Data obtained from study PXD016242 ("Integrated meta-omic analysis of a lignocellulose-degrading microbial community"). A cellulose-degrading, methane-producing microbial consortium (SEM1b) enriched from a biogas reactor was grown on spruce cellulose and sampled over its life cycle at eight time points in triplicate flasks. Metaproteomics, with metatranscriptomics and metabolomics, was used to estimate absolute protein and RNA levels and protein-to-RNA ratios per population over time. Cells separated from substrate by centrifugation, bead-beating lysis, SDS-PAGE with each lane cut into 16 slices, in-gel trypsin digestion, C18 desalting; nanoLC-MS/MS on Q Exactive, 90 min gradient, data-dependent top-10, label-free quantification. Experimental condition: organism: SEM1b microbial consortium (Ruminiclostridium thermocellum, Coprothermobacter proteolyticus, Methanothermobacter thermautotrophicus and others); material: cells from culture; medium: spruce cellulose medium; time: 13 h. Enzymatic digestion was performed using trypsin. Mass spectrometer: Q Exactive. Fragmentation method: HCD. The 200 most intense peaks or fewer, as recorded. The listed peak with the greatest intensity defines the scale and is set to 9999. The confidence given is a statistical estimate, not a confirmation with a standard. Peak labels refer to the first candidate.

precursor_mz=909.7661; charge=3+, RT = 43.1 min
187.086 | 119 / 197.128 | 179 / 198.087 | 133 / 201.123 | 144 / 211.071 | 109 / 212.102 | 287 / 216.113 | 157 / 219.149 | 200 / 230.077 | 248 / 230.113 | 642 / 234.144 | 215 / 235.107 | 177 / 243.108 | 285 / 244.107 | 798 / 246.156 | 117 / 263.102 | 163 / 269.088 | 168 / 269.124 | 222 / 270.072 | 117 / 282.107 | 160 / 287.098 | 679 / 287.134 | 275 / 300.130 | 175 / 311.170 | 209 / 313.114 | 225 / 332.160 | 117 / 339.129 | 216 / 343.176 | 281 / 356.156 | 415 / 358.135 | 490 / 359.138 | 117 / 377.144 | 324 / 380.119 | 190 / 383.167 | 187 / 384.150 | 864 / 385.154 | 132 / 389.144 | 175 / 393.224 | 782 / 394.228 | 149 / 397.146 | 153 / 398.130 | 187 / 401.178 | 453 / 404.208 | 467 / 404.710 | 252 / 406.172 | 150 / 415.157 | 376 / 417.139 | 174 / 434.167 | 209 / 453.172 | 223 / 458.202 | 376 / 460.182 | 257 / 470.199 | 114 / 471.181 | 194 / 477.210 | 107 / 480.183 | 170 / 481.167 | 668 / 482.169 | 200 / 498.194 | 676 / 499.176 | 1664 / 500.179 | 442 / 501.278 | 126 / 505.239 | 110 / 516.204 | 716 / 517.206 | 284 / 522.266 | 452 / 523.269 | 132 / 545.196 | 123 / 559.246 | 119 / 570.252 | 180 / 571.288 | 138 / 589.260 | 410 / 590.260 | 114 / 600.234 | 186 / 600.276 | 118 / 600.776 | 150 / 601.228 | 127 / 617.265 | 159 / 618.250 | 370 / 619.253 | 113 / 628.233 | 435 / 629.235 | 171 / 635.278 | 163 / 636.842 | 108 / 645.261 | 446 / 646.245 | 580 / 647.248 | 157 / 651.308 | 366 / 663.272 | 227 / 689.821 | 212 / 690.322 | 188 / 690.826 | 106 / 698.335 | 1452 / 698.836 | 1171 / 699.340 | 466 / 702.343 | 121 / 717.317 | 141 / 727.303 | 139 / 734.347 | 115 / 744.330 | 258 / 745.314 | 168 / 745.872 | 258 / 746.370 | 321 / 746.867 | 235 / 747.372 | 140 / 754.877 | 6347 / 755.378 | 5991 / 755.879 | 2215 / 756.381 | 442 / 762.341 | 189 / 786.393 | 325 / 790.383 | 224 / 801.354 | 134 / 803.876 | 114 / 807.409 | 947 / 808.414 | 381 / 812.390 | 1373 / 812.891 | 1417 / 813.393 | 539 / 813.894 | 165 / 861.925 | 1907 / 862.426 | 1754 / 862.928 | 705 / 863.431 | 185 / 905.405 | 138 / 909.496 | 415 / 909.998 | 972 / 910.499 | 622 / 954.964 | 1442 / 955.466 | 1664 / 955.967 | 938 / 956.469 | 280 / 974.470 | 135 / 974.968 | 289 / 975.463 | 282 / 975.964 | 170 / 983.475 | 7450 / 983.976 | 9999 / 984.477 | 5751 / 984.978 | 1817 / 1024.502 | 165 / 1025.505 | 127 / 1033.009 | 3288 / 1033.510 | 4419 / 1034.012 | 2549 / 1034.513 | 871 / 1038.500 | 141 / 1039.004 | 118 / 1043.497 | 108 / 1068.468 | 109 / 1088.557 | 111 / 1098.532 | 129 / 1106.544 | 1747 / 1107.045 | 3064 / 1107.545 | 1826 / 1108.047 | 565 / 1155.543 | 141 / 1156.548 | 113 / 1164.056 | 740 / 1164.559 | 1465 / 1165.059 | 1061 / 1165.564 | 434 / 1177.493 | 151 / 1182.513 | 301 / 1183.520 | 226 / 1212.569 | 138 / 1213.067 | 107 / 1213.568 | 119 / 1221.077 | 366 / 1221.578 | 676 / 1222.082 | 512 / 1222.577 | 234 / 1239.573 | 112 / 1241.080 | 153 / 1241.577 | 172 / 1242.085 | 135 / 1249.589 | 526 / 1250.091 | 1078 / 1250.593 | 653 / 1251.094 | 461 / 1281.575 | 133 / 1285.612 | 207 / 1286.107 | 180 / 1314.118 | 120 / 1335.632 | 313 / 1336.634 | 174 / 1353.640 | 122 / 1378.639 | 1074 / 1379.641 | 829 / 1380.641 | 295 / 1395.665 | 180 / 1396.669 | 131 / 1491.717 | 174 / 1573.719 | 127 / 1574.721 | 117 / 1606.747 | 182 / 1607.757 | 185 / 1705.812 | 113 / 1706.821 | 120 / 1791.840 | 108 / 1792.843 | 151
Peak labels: 983.976 = y16++ iso1 | 983.475 = y16++ | 754.877 = y12++ | 755.378 = y12++ iso1 | 984.477 = y16++ iso2 | 1033.510 = y17++ iso1 | 1033.009 = y17++ | 1107.045 = y18++ iso1 | 1034.012 = y17++ iso2 | 755.879 = y12++ iso2 | 861.925 = y14++ | 1107.545 = y18++ iso2 | 984.978 = y16++ iso3 | 862.426 = y14++ iso1 | 1106.544 = y18++ | 499.176 = b6-NH3 | 955.466 = y15++ iso1 | 1164.559 = y19++ iso1 | 698.335 = y11++ | 954.964 = y15++ | 812.891 = y13++ iso1 | 812.390 = y13++ | 698.836 = y11++ iso1 | 1250.091 = y21++ iso1 | 1378.639 = y11-NH3 | 1165.059 = y19++ iso2 | 807.409 = y6 | 955.967 = y15++ iso2 | 1034.513 = y17++ iso3 | 384.150 = b5-NH3 | 1379.641 = y11-NH3 iso1 | 244.107 = internal GW | 393.224 = y3 | 1164.056 = y19++ | 516.204 = b6 | 862.928 = y14++ iso2 | 287.098 = internal GND | 498.194 = b6-H2O | 1221.578 = y20++ iso1 | 1250.593 = y21++ iso2 | 230.113 = b3 | 646.245 = b7-NH3 | 1108.047 = y18++ iso3 | 813.393 = y13++ iso2 | 1249.589 = y21++ | 1222.082 = y20++ iso2 | 358.135 = internal AGND | 404.208 = y6++ | 699.340 = y11++ iso2 | 1251.094 = y21++ iso3 | 401.178 = b5 | 522.266 = y4 | 645.261 = b7-H2O | 500.179 = b6-NH3 iso1 | 756.381 = y12++ iso3 | 1165.564 = y19++ iso3 | 589.260 = internal PVNYD | 808.414 = y6 iso1 | 458.202 = internal GWVD | 651.308 = y5 | 1221.077 = y20++ | 377.144 = internal NDF | 746.370 = y12-NH3++ | 1182.513 = y9-NH3 | 1380.641 = y11-NH3 iso2 | 974.968 = y16-NH3++ | 212.102 = b3-H2O | 243.108 = internal AGN | 517.206 = b6 iso1 | 975.463 = y16-NH3++ iso1 | 343.176 = internal VGW | 956.469 = y15++ iso3 | 287.134 = b4 | 744.330 = b8-H2O | 745.872 = y12-H2O++ | 404.710 = y6++ iso1 | 230.077 = internal ND | 746.867 = y12-NH3++ iso1 | 1222.577 = y20++ iso3 | 663.272 = b7 | 1183.520 = y9-NH3 iso1 | 790.383 = y6-NH3 | 269.124 = b4-H2O | 689.821 = y11-NH3++ | 311.170 = internal PVN | 434.167 = internal GNDF | 762.341 = b8 | 690.322 = y11-NH3++ iso1 | 383.167 = b5-H2O | 863.431 = y14++ iso3 | 1607.757 = y13-NH3 iso1 | 1606.747 = y13-NH3 | 1395.665 = y11 | 197.128 = internal PV | 235.107 = internal DF-CO | 300.130 = internal GAGN | 1491.717 = y12-NH3 | 1241.577 = y21-NH3++ iso1 | 975.964 = y16-NH3++ iso2 | 745.314 = b8-NH3 | 813.894 = y13++ iso3 | 1024.502 = y17-NH3++ | 263.102 = internal DF | 635.278 = a7 | 647.248 = b7-NH3 iso1 | 216.113 = internal GW-CO | 1241.080 = y21-NH3++ | 600.776 = y9++ iso1 | 394.228 = y3 iso1 | 1155.543 = y19-NH3++ | 747.372 = y12-NH3++ iso2 | 1212.569 = y20-NH3++ | 905.405 = y7-NH3 | 974.470 = y16-H2O++ | 1242.085 = y21-NH3++ iso2 | 801.354 = b9-H2O | 1281.575 = y10-NH3 | 385.154 = b5-NH3 iso1 | 523.269 = y4 iso1 | 1396.669 = y11 iso1 | 1706.821 = y14-NH3 iso1 | 1213.568 = y20-NH3++ iso2 | 600.276 = y9++ | 246.156 = y2 | 359.138 = internal AGND iso1 | 734.347 = a8 | 803.876 = y13-NH3++ | 590.260 = internal PVNYD iso1 | 1705.812 = y14-NH3 | 505.239 = y4-NH3 | 1068.468 = y8-NH3 | 1213.067 = y20-NH3++ iso1 | 690.826 = y11-NH3++ iso2
Peptide call: TGAGNDFVGWVDLPVNYDREEFAR (0.99)
Theoretical neutral mass: 2726.2725 Da; Precursor mass error: +1.5 ppm; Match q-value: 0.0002; Source protein: Glucose-6-phosphate isomerase (pgi, A3DBX9); Position in protein: 38-61; Observed mass: 2726.276 Da; Order not fixed by the main ion series: T1-A3, P14-V15, N16-D18, A23-R24